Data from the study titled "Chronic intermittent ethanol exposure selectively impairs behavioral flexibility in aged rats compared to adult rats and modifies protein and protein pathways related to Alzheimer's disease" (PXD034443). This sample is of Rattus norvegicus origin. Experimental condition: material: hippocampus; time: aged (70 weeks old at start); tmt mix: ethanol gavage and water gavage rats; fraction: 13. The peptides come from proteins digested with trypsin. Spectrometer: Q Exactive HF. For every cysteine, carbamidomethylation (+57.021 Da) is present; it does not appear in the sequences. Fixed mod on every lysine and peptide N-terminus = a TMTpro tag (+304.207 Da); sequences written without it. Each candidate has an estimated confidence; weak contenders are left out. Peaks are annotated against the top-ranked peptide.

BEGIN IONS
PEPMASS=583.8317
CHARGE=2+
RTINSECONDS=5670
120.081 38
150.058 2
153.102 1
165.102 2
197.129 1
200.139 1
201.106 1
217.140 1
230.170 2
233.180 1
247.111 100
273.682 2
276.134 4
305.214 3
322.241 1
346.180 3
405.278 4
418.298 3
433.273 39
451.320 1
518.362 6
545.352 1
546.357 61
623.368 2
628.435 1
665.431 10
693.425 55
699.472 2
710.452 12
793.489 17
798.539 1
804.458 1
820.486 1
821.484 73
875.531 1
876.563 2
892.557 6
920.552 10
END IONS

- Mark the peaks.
  150.058 [y1 +M] | 247.111 [y2 +P] | 346.180 [y3 +V] | 433.273 [b1 +Q] | 546.357 [b2 +L] | 693.425 [b3 +F] | 821.484 [b4 +Q] | 920.552 [b5 +V] | 804.458 [b4-NH3] | 405.278 [a1] | 518.362 [a2] | 665.431 [a3] | 793.489 [a4] | 892.557 [a5] | 197.129 [int VP] | 276.134 [int FQ] | 120.081 [imm F] | 305.214 [tag ion]

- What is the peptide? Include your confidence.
  QLFQVPM
How sure: secure, 98%

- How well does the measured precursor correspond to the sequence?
  Calculated m/z 583.8318 implies an error of -0.1 ppm.